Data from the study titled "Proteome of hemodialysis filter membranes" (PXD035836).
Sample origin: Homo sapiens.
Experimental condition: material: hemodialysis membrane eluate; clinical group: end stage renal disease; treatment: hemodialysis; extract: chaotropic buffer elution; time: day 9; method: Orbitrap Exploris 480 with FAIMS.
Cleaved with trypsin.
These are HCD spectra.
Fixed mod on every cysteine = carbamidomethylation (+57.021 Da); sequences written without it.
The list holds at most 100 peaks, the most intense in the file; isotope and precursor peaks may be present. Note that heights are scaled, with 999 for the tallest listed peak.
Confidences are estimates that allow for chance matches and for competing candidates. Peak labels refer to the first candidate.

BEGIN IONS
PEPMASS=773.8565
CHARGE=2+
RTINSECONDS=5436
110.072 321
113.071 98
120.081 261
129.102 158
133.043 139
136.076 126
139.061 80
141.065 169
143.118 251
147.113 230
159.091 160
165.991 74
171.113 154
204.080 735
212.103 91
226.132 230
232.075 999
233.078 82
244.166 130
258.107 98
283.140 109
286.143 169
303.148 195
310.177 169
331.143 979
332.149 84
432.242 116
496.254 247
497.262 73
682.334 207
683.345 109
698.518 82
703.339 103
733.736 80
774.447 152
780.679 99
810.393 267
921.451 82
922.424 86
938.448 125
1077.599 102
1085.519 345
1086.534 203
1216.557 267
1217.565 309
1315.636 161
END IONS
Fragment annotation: y1 = 147.11 | y2 = 310.18 | y3 = 496.25 | y4 = 682.33 | y6 = 810.39 | y7 = 938.45 | y8 = 1085.52 | y9 = 1216.56 | y10 = 1315.64 | b2 = 232.08 | b3 = 331.14 | y1-H2O = 129.10 | a1 = 133.04 | a2 = 204.08 | a3 = 303.15 | internal AV-CO = 143.12 | internal AV = 171.11 | immonium F = 120.08 | immonium Y = 136.08 | immonium W = 159.09 | b2 13C = 233.08 | b3 13C = 332.15 | y3 13C = 497.26 | y9 13C = 1217.57
Possible identities:
- CAVMFQGAWWYK, 99%
Chemical formula: C74H99N17O16S2
Calculated monoisotopic mass: 1545.6897 Da
Precursor mass error: +5.6 ppm
Matched intensity: 71%
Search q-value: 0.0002
Protein: Ficolin-2 (FCN2, Q15485)
Location: 257-268
Species: Homo sapiens
Order taken from the database: C1-A2, G7-A8